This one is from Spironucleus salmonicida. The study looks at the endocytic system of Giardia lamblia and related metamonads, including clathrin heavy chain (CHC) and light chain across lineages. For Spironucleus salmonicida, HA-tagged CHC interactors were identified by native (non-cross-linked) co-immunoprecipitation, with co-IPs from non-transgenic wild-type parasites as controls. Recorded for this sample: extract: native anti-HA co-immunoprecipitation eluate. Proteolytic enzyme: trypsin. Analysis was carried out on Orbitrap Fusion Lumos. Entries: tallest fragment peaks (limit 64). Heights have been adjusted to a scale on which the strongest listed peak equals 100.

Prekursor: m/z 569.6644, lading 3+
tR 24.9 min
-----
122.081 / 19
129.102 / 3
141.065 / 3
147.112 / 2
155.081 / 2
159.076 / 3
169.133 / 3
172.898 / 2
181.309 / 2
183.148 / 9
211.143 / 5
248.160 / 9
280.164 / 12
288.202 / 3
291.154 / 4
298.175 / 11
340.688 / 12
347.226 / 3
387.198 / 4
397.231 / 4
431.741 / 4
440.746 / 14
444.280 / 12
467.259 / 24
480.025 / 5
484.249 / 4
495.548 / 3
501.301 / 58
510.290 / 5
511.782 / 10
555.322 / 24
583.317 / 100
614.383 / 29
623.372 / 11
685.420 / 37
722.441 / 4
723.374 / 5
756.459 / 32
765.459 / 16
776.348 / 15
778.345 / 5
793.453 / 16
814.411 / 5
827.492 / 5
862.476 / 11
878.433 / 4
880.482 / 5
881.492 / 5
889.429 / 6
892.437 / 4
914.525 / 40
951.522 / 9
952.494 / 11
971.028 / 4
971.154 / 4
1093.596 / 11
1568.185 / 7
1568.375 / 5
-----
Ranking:
1) TREPVPISAAAIGPVTK [99%]
PTMs: none
Mass error: -0.8 ppm
Cleavages seen: 14 of 16
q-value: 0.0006
Precursor neutral mass: 1705.971 Da
Fragment matches:
| m/z | ion |
|---|---|
| 147.112 | y1 |
| 248.160 | y2 |
| 347.226 | y3 |
| 444.280 | y4 |
| 501.301 | y5 |
| 614.383 | y6 |
| 685.420 | y7 |
| 756.459 | y8 |
| 827.492 | y9 |
| 914.525 | y10 |
| 387.198 | b3 |
| 484.249 | b4 |
| 583.317 | b5 |
| 340.688 | b6++ |
| 793.453 | b7 |
| 397.231 | b7++ |
| 880.482 | b8 |
| 440.746 | b8++ |
| 951.522 | b9 |
| 511.782 | b10++ |
| 1093.596 | b11 |
| 129.102 | y1-H2O |
| 862.476 | b8-H2O |
| 431.741 | b8-H2O++ |
| 467.259 | b9-H2O++ |
| 555.322 | a5 |
| 765.459 | a7 |
| 141.065 | internal-SA-H2O |
| 155.081 | internal-GP |
| 159.076 | internal-SA |
| 183.148 | internal-PI-CO |
| 211.143 | internal-PI |
| 280.164 | internal-PIS-H2O |
| 298.175 | internal-PIS |
| 881.492 | b8 isotope |